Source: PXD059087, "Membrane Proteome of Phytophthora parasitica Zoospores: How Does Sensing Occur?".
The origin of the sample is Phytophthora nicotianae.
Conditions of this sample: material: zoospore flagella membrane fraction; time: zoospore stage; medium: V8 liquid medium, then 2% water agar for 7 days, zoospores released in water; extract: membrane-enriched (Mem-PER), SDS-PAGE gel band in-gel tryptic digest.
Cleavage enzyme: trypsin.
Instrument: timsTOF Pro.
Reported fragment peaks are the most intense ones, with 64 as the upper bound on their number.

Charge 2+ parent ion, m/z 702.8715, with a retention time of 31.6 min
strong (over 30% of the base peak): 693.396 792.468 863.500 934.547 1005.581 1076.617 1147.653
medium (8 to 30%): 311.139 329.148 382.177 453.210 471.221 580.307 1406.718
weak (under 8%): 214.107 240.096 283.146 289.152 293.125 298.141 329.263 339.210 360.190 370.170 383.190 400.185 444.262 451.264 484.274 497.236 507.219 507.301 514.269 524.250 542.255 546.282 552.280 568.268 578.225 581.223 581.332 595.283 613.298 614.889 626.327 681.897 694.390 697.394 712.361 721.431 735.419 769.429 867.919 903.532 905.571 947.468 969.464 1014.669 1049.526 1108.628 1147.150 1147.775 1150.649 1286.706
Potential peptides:
1. EQAAAAAVIEYIR, 90%
Mods: none
Error: -8.8 ppm
Share of listed intensity explained: 80%
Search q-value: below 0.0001
Precursor neutral mass: 1403.728 Da
Residues whose order the peaks leave open: E1-Q2, Y11-R13
Labelled peaks:
- 240.096: b2-H2O+
- 311.139: b3-H2O+
- 329.148: b3+
- 382.177: b4-H2O+
- 400.185: b4+
- 451.264: y3+
- 453.210: b5-H2O+
- 471.221: b5+
- 524.250: b6-H2O+
- 542.255: b6+
- 580.307: y4+
- 595.283: b7-H2O+
- 613.298: b7+
- 693.396: y5+
- 712.361: b8+
- 792.468: y6+
- 863.500: y7+
- 934.547: y8+
- 1005.581: y9+
- 1076.617: y10+
- 1147.653: y11+